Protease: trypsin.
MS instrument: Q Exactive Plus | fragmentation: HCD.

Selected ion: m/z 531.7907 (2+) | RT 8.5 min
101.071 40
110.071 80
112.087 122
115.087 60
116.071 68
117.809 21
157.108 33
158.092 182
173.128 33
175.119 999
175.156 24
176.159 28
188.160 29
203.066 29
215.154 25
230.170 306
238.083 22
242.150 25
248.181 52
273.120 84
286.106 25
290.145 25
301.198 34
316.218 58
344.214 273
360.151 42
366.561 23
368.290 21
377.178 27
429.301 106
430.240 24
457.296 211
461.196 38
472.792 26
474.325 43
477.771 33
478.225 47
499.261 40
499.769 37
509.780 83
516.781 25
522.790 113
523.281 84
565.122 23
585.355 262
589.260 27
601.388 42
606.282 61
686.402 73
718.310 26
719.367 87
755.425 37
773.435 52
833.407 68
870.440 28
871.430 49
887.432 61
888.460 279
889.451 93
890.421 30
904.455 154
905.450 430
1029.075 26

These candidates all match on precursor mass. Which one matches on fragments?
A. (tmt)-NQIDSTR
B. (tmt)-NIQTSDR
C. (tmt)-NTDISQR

B

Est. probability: 99%
Peak identities:
* 101.071 = imm. Q
* 112.087 = imm. R-NH3
* 157.108 = y(1)-H2O
* 158.092 = y(1)-NH3
* 175.119 = y(1)
* 203.066 = int. SD
* 230.170 = cleaved tag
* 242.150 = int. IQ
* 273.120 = y(2)-NH3
* 290.145 = y(2)
* 316.218 = a(1)
* 344.214 = b(1)
* 360.151 = y(3)-NH3
* 377.178 = y(3)
* 429.301 = a(2)
* 457.296 = b(2)
* 461.196 = y(4)-NH3
* 478.225 = y(4)
* 522.790 = prec-H2O²⁺
* 523.281 = prec-NH3²⁺
* 585.355 = b(3)
* 589.260 = y(5)-NH3
* 606.282 = y(5)
* 686.402 = b(4)
* 719.367 = y(6)
* 755.425 = b(5)-H2O
* 773.435 = b(5)
* 871.430 = b(6)-NH3
* 888.460 = b(6)